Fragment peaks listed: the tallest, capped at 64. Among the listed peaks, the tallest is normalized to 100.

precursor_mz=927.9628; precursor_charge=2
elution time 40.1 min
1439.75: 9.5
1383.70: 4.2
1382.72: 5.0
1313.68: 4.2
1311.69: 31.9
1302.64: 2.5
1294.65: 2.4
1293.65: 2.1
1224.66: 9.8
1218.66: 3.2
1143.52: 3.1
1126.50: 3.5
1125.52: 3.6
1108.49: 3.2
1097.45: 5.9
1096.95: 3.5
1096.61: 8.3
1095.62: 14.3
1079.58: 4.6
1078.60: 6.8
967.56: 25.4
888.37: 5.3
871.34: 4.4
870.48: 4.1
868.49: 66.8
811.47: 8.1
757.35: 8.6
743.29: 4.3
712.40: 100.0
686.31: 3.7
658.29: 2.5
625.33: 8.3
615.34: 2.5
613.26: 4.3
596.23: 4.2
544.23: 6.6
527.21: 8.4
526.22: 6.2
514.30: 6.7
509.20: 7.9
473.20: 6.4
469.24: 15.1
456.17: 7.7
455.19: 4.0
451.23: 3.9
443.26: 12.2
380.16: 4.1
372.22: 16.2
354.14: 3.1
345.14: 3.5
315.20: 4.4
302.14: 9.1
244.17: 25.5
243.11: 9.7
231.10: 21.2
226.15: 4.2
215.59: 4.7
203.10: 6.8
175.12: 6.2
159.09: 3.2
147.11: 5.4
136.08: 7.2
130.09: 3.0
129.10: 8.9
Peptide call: TEANGASEQVGVPTAAGAPK
Posterior probability: 99%
Formula: C77H127N23O30; Error: -0.5 ppm; Bond coverage: 18 of 19; Protein's organism: Mus musculus; Order not shown by the fragments: T1-E2
What each peak is:
* 147.11 = y1+
* 244.17 = y2+
* 315.20 = y3+
* 372.22 = y4+
* 443.26 = y5+
* 514.30 = y6+
* 615.34 = y7+
* 712.40 = y8+
* 811.47 = y9+
* 868.49 = y10+
* 967.56 = y11+
* 1095.62 = y12+
* 1224.66 = y13+
* 1311.69 = y14+
* 1382.72 = y15+
* 1439.75 = y16+
* 231.10 = b2+
* 302.14 = b3+
* 473.20 = b5+
* 544.23 = b6+
* 888.37 = b9+
* 1143.52 = b12+
* 129.10 = y1-H2O+
* 130.09 = y1-NH3+
* 226.15 = y2-H2O+
* 1078.60 = y12-NH3+
* 455.19 = b5-H2O+
* 456.17 = b5-NH3+
* 527.21 = b6-NH3+
* 613.26 = b7-H2O+
* 743.29 = b8-NH3+
* 871.34 = b9-NH3+
* 1125.52 = b12-H2O+
* 1126.50 = b12-NH3+
* 203.10 = a2+
* 243.11 = int. ANG
* 345.14 = int. SEQ
* 469.24 = int. PTAAGA

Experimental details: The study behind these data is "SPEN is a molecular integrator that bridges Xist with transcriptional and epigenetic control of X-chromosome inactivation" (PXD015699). The sample derives from Mus musculus. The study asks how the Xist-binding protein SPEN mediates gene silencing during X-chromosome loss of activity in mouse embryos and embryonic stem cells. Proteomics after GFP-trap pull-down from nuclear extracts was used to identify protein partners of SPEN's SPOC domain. Sample conditions: material: nuclear extract; extract: GFP-trap immunoprecipitate. Proteolytic enzyme: trypsin. The instrument was Q Exactive HF-X, and the fragmentation method was HCD.